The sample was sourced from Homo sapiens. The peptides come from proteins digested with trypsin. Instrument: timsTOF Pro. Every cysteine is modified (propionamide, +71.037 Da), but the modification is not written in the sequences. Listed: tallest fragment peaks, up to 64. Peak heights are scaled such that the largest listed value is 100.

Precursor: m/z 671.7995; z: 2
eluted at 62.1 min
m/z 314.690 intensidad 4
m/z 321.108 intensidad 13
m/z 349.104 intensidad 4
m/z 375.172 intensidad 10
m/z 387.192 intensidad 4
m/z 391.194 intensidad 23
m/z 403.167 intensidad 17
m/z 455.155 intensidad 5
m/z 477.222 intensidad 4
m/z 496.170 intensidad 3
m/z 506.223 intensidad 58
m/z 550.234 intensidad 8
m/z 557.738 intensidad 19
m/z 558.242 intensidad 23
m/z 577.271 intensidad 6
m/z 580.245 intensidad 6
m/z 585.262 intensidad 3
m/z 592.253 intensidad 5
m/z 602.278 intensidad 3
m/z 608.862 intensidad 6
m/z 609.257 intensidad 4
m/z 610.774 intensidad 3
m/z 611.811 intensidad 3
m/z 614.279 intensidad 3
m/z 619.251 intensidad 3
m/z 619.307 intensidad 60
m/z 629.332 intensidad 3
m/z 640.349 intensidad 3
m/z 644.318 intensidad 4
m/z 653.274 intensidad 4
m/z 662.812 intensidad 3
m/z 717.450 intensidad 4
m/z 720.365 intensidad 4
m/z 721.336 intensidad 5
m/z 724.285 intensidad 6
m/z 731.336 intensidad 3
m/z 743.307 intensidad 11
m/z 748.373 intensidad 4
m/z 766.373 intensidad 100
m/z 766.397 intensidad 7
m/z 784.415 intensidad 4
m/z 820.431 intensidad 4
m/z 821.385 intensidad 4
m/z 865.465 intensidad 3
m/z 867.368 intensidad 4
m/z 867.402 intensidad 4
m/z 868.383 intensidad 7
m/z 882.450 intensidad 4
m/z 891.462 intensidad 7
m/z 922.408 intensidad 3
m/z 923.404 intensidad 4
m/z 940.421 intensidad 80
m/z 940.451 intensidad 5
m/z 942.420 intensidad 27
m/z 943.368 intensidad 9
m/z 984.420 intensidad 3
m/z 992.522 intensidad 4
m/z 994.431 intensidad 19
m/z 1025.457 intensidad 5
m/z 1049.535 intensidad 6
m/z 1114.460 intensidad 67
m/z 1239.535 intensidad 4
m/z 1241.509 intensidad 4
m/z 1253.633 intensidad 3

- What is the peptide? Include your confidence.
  {"DLCCFLDSER": "very strong"}

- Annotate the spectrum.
  a3	375.172
y3	391.194
b3	403.167
CCF internal	496.170
y4	506.223
CFLD internal	550.234
y8 2+	557.738
y8 2+ 13C	558.242
y5-NH3	602.278
LCCF internal	609.257
y9 2+	614.279
y5	619.307
b5	724.285
y6-H2O	748.373
y6	766.373
y7-H2O	922.408
y7-NH3	923.404
y7	940.421
y8	1114.460

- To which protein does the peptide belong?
  Coiled-coil domain-containing protein 85B (CCDC85B, Q15834), residues 79 to 88.

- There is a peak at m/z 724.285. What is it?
  The peak at m/z 724.285 is the ion b5, which here means the first 5 residues (DLCCF), charge 1+.

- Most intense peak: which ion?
  That's y6 at m/z 766.373, in other words the last 6 residues (FLDSER), charge 1+.